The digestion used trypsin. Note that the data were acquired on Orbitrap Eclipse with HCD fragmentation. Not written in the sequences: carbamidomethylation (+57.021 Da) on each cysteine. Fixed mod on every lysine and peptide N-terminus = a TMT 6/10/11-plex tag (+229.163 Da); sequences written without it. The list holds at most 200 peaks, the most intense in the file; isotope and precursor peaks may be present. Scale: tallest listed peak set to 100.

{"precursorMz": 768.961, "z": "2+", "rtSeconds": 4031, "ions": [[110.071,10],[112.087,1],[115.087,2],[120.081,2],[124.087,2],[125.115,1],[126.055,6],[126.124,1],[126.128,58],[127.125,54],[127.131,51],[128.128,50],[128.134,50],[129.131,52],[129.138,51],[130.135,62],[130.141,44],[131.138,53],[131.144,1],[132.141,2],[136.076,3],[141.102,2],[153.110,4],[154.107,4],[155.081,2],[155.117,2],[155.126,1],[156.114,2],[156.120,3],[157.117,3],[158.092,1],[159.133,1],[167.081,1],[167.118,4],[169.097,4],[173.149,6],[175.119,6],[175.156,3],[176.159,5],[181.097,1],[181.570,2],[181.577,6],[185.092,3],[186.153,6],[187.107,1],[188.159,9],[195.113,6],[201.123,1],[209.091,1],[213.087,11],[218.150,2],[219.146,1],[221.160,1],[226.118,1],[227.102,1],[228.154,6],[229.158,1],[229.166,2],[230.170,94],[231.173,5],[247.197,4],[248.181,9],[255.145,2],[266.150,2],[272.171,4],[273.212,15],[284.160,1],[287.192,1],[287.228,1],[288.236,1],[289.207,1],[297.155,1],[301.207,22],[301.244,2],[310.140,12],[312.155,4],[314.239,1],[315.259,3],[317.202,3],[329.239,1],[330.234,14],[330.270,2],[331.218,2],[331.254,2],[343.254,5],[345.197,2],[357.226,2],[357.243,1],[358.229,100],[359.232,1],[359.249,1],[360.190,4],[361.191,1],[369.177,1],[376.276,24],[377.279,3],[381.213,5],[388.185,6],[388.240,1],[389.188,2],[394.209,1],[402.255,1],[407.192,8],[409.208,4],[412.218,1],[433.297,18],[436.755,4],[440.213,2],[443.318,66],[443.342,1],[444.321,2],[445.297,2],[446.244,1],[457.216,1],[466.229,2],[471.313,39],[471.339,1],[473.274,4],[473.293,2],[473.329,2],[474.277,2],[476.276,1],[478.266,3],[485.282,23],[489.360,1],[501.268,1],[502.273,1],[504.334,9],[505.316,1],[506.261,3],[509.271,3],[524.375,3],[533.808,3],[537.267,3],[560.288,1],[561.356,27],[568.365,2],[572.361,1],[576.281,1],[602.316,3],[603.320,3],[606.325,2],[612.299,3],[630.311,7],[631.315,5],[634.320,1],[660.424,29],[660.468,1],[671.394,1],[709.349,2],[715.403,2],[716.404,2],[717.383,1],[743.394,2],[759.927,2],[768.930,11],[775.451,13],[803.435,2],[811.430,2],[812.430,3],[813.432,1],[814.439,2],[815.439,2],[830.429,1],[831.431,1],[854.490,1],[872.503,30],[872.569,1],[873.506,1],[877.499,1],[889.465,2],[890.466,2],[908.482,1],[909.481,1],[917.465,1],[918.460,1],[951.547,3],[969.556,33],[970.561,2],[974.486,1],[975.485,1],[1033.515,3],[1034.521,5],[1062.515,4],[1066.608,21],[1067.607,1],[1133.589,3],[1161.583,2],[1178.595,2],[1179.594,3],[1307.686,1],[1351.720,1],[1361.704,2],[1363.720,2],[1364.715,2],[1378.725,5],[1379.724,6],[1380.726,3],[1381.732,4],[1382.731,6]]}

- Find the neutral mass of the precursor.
  (m/z − 1.00728) × 2 = 1535.907 Da.

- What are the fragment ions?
  - 126.124: reporter
- 126.128: reporter
- 127.125: reporter
- 127.131: reporter
- 128.128: reporter
- 128.134: reporter
- 129.131: reporter
- 129.138: reporter
- 130.135: reporter
- 130.141: reporter
- 131.138: reporter
- 131.144: reporter
- 132.141: reporter+i
- 167.118: internal-PP-CO
- 185.092: internal-PD-CO
- 195.113: internal-PP
- 213.087: internal-PD
- 230.170: intact tag
- 231.173: intact tag+i
- 273.212: a1
- 301.207: b1
- 310.140: internal-PPD
- 312.155: internal-PDV
- 330.234: a2
- 358.229: b2
- 359.232: b2+i
- 359.249: y1-NH3
- 369.177: internal-PDVG
- 376.276: y1
- 377.279: y1+i
- 407.192: internal-PPPD
- 409.208: internal-PPDV
- 433.297: y2
- 436.755: y7²⁺
- 440.213: internal-PDVGA
- 443.318: a3
- 444.321: a3+i
- 466.229: internal-PPDVG
- 471.313: b3
- 476.276: y8-H2O²⁺
- 485.282: y8²⁺
- 504.334: y3
- 506.261: internal-PPPDV
- 533.808: y9²⁺
- 537.267: internal-PPDVGA
- 561.356: y4
- 568.365: b4
- 660.424: y5
- 775.451: y6
- 854.490: y7-H2O
- 872.503: y7
- 873.506: y7+i
- 877.499: b7
- 951.547: y8-H2O
- 969.556: y8
- 970.561: y8+i
- 1066.608: y9
- 1067.607: y9+i

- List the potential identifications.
  AGIPPPDVGAGK, 99%

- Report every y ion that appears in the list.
  y1, y2, y3, y4, y5, y6, y7, y8 and y9.

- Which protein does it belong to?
  Neuronal cell adhesion molecule (Nrcam, Q810U4), residues 1045 to 1056.

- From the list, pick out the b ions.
  b1, b2, b3, b4 and b7.

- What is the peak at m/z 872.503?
  m/z 872.503 corresponds to y7, i.e. the last 7 residues (PDVGAGK), charge 1+.